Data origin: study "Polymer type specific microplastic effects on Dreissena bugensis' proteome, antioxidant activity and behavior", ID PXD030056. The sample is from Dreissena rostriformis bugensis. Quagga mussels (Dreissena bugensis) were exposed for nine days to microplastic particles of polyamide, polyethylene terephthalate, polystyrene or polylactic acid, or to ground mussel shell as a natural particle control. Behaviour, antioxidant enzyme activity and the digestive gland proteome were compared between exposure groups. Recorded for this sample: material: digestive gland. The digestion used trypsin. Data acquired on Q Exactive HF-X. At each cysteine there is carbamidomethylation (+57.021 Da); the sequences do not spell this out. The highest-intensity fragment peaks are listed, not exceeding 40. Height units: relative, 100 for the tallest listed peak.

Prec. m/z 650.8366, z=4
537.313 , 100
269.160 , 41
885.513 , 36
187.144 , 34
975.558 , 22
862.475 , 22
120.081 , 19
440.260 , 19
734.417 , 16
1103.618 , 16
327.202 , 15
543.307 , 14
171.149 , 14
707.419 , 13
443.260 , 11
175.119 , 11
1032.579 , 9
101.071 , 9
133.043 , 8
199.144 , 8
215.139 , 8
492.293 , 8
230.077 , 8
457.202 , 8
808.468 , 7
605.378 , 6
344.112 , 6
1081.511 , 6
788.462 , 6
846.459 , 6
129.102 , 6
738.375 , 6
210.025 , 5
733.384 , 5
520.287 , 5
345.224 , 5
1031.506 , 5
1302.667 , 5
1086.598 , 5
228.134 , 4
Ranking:
#1 TLTSVHEAILDDLCFPSEIVGKR [90%]
PTMs: only the fixed ones
Theoretical neutral mass: 2599.3316 Da
Explained intensity: 27%
Backbone bonds with an ion: 6 of 22
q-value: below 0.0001
Residues the ladder does not order: T1-L2, T3-S4, V5-C14, S17-K22
Explained peaks:
175.119: y1
788.462: y7
885.513: y8
443.260: y8++
1032.579: y9
733.384: y19+++
215.139: b2
187.144: a2
120.081: imm. F
133.043: imm. C(cam)